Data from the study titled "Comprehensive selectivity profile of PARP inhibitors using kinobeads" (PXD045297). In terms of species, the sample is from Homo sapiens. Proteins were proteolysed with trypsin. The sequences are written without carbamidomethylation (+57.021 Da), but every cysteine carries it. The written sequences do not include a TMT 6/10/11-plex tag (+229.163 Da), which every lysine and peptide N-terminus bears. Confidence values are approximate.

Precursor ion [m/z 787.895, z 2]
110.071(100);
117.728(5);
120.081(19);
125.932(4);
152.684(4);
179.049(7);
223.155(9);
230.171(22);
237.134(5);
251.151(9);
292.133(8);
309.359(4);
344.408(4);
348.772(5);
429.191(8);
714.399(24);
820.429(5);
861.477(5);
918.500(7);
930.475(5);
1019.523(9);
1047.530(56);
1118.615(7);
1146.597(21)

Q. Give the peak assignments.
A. y1 (179.049), y2 (292.133), y3 (429.191), b5 (714.399), b6 (861.477), b7 (918.500), b8 (1047.530), b9 (1146.597), int HL-CO (223.155), int VH (237.134), int HL (251.151), imm(H) (110.071), imm(F) (120.081), whole tag (230.171)

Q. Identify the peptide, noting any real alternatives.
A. LGEGQFGEVHLC 0.99

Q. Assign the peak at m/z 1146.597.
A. m/z 1146.597 = b9; the first 9 residues (LGEGQFGEV), charge 1+.

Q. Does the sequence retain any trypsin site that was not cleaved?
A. None were missed.

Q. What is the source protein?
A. Epithelial discoidin domain-containing receptor 1 (DDR1, Q08345), residues 616 to 627 (not unique: other genes encoding it, 1).

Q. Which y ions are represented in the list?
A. y1, y2 and y3.